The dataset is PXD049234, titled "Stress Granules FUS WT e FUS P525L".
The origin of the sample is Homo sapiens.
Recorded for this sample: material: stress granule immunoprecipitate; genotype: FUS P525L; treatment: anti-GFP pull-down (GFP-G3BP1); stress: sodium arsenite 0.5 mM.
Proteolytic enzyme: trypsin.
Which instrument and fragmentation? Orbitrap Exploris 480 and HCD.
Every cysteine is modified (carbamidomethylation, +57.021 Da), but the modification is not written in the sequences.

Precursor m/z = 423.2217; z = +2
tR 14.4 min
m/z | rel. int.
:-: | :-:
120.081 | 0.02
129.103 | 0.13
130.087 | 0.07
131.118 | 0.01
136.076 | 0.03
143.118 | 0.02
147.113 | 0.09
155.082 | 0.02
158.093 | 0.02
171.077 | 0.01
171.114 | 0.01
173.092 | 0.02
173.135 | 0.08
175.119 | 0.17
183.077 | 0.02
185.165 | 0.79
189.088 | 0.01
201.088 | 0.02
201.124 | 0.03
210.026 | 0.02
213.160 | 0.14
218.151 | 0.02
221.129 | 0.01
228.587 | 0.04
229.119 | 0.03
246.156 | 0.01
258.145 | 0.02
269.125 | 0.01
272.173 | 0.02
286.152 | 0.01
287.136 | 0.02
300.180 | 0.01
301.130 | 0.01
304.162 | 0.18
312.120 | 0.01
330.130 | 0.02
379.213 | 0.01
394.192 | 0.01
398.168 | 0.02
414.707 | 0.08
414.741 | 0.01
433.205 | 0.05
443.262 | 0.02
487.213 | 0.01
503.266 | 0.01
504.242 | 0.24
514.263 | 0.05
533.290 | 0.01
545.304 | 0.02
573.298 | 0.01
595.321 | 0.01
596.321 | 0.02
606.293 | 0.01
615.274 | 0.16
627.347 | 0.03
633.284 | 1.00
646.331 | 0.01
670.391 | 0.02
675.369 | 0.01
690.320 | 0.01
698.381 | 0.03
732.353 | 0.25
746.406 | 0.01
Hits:
1. LVEAEER, probability 0.99
Modified residues: none
Intensity explained: 76%
Backbone bonds with an ion: 6 of 6
Protein's organism: Homo sapiens
Precursor neutral mass: 844.429 Da
Fragment ions: y1 at 175.119 | y2 at 304.162 | y3 at 433.205 | y4 at 504.242 | y5 at 633.284 | y6 at 732.353 | b2 at 213.160 | y1-NH3 at 158.093 | y2-H2O at 286.152 | y2-NH3 at 287.136 | y4-NH3 at 487.213 | y5-H2O at 615.274 | a2 at 185.165 | precursor-NH3²⁺ at 414.707 | EA-CO internal at 173.092 | EA-H2O internal at 183.077 | EA internal at 201.088 | VE-CO internal at 201.124 | VE internal at 229.119 | EAE-H2O internal at 312.120 | EAE internal at 330.130